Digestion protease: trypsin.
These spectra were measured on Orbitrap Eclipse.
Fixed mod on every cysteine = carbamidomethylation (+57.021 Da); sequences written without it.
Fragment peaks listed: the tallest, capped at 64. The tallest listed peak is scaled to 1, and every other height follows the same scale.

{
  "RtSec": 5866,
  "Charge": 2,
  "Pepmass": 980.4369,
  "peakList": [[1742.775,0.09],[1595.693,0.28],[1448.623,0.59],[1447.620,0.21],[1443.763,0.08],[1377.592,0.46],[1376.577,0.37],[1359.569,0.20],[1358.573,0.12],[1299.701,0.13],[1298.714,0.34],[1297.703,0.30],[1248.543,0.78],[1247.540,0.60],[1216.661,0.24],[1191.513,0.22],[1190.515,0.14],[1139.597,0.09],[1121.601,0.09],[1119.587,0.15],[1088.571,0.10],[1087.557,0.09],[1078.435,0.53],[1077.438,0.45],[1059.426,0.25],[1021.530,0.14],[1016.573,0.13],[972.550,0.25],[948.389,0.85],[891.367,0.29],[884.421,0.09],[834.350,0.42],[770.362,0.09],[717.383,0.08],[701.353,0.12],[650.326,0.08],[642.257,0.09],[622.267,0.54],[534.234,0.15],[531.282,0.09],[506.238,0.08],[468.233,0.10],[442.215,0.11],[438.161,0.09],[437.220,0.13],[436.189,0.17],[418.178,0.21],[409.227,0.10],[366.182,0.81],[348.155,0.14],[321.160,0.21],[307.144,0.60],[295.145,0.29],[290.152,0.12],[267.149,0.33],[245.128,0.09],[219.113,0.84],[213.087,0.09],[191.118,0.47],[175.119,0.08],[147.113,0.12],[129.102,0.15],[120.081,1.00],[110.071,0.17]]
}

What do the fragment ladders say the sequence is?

A neutral mass of 1958.859 Da follows from the precursor at m/z 980.4369 with charge 2+.

y ladder, read from the C-terminal end, beginning with water plus a proton (19.018):
y1 147.113: +128.095 = K
y2 307.144: +160.031 = C(+57.02)
y3 436.189: +129.045 = E
y4 622.267: +186.078 = W
y6 834.350: +212.083 = a gap that could be D + P
y7 891.367: +57.017 = G
y8 948.389: +57.022 = G
y9 1077.438: +129.049 = E
y10 1190.515: +113.077 = L/I
y11 1247.540: +57.025 = G
y12 1376.577: +129.037 = E
y13 1447.620: +71.043 = A
Last y ion to MH+: 512.25 = a gap, left open

b ladder as read from the N-terminus, with a proton (1.007) as the base:
b2 219.113: +218.106 = a gap that could be A + F
b3 366.182: +147.069 = F
b(n) 770.362: +404.180 = a gap, left open

Given the precursor mass, the b ion at 366.182 and the y ion at 1447.620 break bonds that are 147.07 apart: F

Combined: [218.106]FFAEGLEGG[212.083]WECK. These steps give only the mass of each gap. I and L are not distinguished.

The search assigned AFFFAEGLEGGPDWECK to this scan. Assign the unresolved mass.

Gap 218.106 -> AF (218.106)
Gap 212.083 -> PD (212.080)
Total: 1958.851 Da calculated, 1958.859 Da from the precursor.

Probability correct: 99%
Fragment assignments: y1 +K = 147.113; y2 +C = 307.144; y3 +E = 436.189; y4 +W = 622.267; y6 +PD = 834.350; y7 +G = 891.367; y8 +G = 948.389; y9 +E = 1077.438; y10 +L = 1190.515; y11 +G = 1247.540; y12 +E = 1376.577; y13 +A = 1447.620; b2 +AF = 219.113; b3 +F = 366.182; b7 = 770.362; y1-H2O = 129.102; y3-H2O = 418.178; y9-H2O = 1059.426; y12-H2O = 1358.573; y12-NH3 = 1359.569; a2 = 191.118; int PD = 213.087; int FF-CO = 267.149; int FF = 295.145; int FAE = 348.155; int FFF = 442.215; F immonium = 120.081; y9 isotope = 1078.435; y11 isotope = 1248.543